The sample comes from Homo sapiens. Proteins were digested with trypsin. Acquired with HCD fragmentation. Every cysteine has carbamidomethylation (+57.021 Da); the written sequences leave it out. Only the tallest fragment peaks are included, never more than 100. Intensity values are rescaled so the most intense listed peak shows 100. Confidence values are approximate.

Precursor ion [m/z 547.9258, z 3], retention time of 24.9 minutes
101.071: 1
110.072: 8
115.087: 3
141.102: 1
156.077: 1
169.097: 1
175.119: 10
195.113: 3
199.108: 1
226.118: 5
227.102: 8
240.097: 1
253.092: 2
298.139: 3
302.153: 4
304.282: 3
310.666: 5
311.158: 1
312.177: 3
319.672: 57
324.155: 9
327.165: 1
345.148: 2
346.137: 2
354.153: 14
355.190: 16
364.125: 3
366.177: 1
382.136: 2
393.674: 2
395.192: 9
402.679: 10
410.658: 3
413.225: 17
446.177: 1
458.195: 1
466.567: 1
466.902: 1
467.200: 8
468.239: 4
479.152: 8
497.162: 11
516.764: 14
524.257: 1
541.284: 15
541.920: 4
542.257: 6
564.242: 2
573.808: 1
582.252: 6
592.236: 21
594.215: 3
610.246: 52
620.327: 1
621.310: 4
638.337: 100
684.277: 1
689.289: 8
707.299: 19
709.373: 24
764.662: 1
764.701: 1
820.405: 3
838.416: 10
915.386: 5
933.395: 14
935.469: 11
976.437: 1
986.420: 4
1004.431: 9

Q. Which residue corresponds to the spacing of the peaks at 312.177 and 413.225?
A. Peak-to-peak difference 101.048; matches threonine (T), residue mass 101.048.

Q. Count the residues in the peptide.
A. 14 residues long.

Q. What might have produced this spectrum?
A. EDHDLPPEAPQTHR (near certain, 99%)

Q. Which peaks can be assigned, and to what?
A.
- y1, 175.119
- y2, 312.177
- y3, 413.225
- y4, 541.284
- y5, 638.337
- y5++, 319.672
- y6, 709.373
- y6++, 355.190
- y7, 838.416
- y8, 935.469
- y8++, 468.239
- y9++, 516.764
- y12+++, 466.567
- b3, 382.136
- b4, 497.162
- b5, 610.246
- b6, 707.299
- b6++, 354.153
- b7++, 402.679
- b8, 933.395
- b8++, 467.200
- b9, 1004.431
- y4-NH3, 524.257
- y5-H2O, 620.327
- y5-NH3, 621.310
- y5-H2O++, 310.666
- y5-NH3++, 311.158
- y7-H2O, 820.405
- b3-H2O, 364.125
- b4-H2O, 479.152
- b5-H2O, 592.236
- b6-H2O, 689.289
- b6-H2O++, 345.148
- b7-H2O++, 393.674
- b8-H2O, 915.386
- b8-H2O++, 458.195
- b9-H2O, 986.420
- a5, 582.252
- a9, 976.437
- precursor-H2O+++, 541.920
- internal-AP-CO, 141.102
- internal-AP, 169.097
- internal-PP, 195.113
- internal-PE-CO, 199.108
- internal-PQ, 226.118
- internal-PE, 227.102
- internal-DH, 253.092
- internal-PEA, 298.139
- internal-PPE, 324.155
- internal-PQT, 327.165
- internal-HDL, 366.177
- internal-PPEA, 395.192
- Imm-Q, 101.071
- Imm-H, 110.072
- y12+++ M+1, 466.902
- precursor-H2O+++ M+1, 542.257